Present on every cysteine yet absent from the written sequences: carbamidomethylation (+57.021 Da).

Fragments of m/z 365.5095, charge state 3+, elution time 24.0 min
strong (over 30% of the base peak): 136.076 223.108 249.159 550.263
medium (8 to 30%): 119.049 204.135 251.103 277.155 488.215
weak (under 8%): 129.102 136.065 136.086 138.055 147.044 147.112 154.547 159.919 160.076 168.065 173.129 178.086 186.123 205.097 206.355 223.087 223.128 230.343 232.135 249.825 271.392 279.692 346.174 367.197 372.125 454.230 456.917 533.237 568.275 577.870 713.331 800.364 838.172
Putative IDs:
* YISYNSYGK: firm
Modifications: none | Molecular formula: C51H71N11O16 | Theoretical neutral mass: 1093.5080 Da | Precursor error: -1.2 ppm | Bonds covered: 6 of 8 | Source protein: Glutamyl aminopeptidase (ENPEP, Q07075) | Position in protein: 856-864 | Species: Homo sapiens | Order not fixed by the main ion series: Y1-I2, S3-Y4
Fragment assignments:
ion	m/z
y1-H2O+	129.102
imm Y	136.076
y1+	147.112
y2-H2O+	186.123
y2+	204.135
internal SY-CO	223.108
a2+	249.159
internal SY	251.103
b2+	277.155
b3-H2O+	346.174
y3+	367.197
y4+	454.230
y5-H2O+	550.263
y5+	568.275
y6-H2O+	713.331
y7-H2O+	800.364

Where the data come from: The analysed material came from Homo sapiens. Digestion: trypsin. Fragmentation type: HCD.